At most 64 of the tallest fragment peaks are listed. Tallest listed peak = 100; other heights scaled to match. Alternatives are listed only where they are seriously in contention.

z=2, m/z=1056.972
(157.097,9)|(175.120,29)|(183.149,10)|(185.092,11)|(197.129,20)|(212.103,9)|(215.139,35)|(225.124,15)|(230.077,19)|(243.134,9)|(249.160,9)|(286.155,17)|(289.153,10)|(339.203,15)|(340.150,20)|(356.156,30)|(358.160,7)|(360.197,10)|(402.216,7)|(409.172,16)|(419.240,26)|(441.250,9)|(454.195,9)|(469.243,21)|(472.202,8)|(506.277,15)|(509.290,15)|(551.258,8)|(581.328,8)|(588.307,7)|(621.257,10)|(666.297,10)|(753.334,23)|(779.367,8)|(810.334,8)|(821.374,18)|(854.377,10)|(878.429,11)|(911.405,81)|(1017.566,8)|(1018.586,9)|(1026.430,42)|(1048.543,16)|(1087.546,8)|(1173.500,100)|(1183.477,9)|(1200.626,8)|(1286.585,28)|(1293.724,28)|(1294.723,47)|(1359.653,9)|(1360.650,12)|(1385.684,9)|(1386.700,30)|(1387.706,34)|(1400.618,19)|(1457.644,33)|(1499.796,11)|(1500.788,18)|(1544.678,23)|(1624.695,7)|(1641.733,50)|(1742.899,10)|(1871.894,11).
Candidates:
  EIDNPSGNIFDGTSC[+57.0215]SPFR, probability 99%
Modifications: carbamidomethylation on C15 | Molecular formula: C89H133N25O33S | Share of listed intensity explained: 61% | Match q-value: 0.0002 | Protein: Fibrinogen C-terminal domain-containing protein (C49C8.5, Q18705) | Taxon: Caenorhabditis elegans
Annotated peaks:
(157.097,9) <internal PS-28>|(175.120,29) <y(1)>|(183.149,10) <none>|(185.092,11) <internal PS>|(197.129,20) <none>|(212.103,9) <internal NP>|(215.139,35) <a(2)>|(225.124,15) <b(2)-18>|(230.077,19) <internal DN>|(243.134,9) <b(2)>|(249.160,9) <none>|(286.155,17) <none>|(289.153,10) <none>|(339.203,15) <none>|(340.150,20) <b(3)-18>|(356.156,30) <internal NPSG>|(358.160,7) <b(3)>|(360.197,10) <none>|(402.216,7) <y(3)-17>|(409.172,16) <none>|(419.240,26) <y(3)>|(441.250,9) <none>|(454.195,9) <b(4)-18>|(469.243,21) <internal PSGNI>|(472.202,8) <b(4)>|(506.277,15) <y(4)>|(509.290,15) <none>|(551.258,8) <none>|(581.328,8) <none>|(588.307,7) <none>|(621.257,10) <none>|(666.297,10) <y(5)>|(753.334,23) <y(6)>|(779.367,8) <none>|(810.334,8) <b(8)-17>|(821.374,18) <y(15)^2+>|(854.377,10) <y(7)>|(878.429,11) <none>|(911.405,81) <y(8)>|(1017.566,8) <none>|(1018.586,9) <none>|(1026.430,42) <y(9)>|(1048.543,16) <none>|(1087.546,8) <none>|(1173.500,100) <y(10)>|(1183.477,9) <none>|(1200.626,8) <none>|(1286.585,28) <y(11)>|(1293.724,28) <none>|(1294.723,47) <none>|(1359.653,9) <none>|(1360.650,12) <none>|(1385.684,9) <none>|(1386.700,30) <none>|(1387.706,34) <none>|(1400.618,19) <y(12)>|(1457.644,33) <y(13)>|(1499.796,11) <none>|(1500.788,18) <none>|(1544.678,23) <y(14)>|(1624.695,7) <y(15)-17>|(1641.733,50) <y(15)>|(1742.899,10) <none>|(1871.894,11) <none>.

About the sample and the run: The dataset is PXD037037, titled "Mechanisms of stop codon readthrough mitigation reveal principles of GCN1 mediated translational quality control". The study's record names Caenorhabditis elegans and Homo sapiens. Digestion enzyme: trypsin. Fragmentation by HCD; spectra measured on Q Exactive HF.